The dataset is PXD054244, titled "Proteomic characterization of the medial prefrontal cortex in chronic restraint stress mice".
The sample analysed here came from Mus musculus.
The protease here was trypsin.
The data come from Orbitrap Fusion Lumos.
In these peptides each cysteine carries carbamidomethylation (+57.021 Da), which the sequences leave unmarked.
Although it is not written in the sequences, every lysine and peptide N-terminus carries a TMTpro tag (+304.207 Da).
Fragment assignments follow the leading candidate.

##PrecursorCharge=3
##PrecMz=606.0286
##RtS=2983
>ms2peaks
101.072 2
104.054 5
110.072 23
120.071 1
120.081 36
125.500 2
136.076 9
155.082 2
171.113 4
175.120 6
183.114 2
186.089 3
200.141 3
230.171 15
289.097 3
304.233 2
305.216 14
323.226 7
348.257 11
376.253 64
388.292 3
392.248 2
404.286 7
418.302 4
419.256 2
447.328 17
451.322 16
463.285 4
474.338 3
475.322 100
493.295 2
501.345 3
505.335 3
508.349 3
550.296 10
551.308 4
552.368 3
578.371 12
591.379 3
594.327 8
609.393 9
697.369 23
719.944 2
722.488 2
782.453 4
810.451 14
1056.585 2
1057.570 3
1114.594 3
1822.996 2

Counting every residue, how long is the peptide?
Residues: 12.

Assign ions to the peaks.
451.322 -> y1 +K, 552.368 -> y2 +T, 609.393 -> y3 +G, 419.256 -> b2 +GG, 550.296 -> b3 +M, 697.369 -> b4 +F, 810.451 -> b5 +L, 591.379 -> y3-18, 782.453 -> a5, 104.054 -> M immonium, 120.081 -> F immonium, 305.216 -> tag ion

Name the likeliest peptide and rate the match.
GGMFLVANLGTK
Conf.: 99%

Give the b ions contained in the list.
b2, b3, b4 and b5.

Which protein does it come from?
Biotinidase (Btd, Q8CIF4), residues 142 to 153.